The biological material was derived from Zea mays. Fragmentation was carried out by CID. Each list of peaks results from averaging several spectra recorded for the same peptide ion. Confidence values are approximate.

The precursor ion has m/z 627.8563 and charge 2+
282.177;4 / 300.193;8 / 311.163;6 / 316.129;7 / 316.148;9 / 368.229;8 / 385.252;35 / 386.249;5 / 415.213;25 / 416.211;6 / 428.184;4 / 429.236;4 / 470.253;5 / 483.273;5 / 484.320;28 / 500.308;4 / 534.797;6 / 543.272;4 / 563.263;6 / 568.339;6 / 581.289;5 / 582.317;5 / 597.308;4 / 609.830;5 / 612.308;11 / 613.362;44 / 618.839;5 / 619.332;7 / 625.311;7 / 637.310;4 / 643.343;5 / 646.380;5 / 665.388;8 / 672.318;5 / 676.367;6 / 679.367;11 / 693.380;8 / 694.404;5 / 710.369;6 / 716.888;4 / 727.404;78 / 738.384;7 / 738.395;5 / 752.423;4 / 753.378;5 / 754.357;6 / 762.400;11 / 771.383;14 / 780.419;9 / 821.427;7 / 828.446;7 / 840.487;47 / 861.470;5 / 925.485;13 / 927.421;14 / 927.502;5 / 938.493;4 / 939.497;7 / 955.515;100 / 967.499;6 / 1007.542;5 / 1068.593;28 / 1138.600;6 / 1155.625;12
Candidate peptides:
- VSIDLNEVPLR | secure
Elemental formula: C55H95N15O18 | Theoretical neutral mass: 1253.6980 Da | Explained intensity: 69%
Peaks accounted for: {"y3": 385.252, "y4": 484.320, "y5": 613.362, "y6": 727.404, "y7": 840.487, "y8": 955.515, "y9": 1068.593, "y9++": 534.797, "y10": 1155.625, "b3": 300.193, "b4": 415.213, "b7": 771.383, "b9": 967.499, "y3-NH3": 368.229, "y6-NH3": 710.369, "y8-NH3": 938.493, "y10-NH3": 1138.600, "b3-H2O": 282.177, "b6-NH3": 625.311, "b7-H2O": 753.378, "b7-NH3": 754.357, "a9": 939.497, "parent-H2O++": 618.839, "parent-NH3++": 619.332, "int. SID": 316.148, "int. SIDL": 429.236, "y3 13C": 386.249, "b4 13C": 416.211}